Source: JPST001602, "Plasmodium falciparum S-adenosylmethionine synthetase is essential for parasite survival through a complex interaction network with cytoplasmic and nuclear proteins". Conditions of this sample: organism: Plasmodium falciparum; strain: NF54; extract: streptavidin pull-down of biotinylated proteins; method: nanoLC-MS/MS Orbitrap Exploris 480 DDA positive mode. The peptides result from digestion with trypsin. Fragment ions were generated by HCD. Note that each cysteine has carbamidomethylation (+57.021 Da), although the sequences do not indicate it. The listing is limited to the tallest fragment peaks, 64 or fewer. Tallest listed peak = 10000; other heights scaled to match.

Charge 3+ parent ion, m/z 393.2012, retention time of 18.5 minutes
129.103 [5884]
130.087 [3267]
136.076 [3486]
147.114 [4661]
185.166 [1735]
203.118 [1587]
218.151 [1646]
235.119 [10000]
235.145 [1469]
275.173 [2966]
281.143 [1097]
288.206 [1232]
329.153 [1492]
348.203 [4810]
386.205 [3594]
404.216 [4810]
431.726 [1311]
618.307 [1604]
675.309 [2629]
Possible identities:
- PHIPDDVEGAK | near certain
Elemental formula: C51H80N14O18
Precursor mass error: +3.6 ppm
Share of listed intensity explained: 80%
Cleavages seen: 8 of 10
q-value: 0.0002
Observed mass: 1176.582 Da
Peak identities: 129.10 (y(1)-H2O), 130.09 (y(1)-NH3), 147.11 (y(1)), 218.15 (y(2)), 235.12 (b(2)), 275.17 (y(3)), 329.15 (b(6)-H2O++), 348.20 (b(3)), 386.21 (y(4)-H2O), 404.22 (y(4)), 618.31 (y(6)), 675.31 (b(6))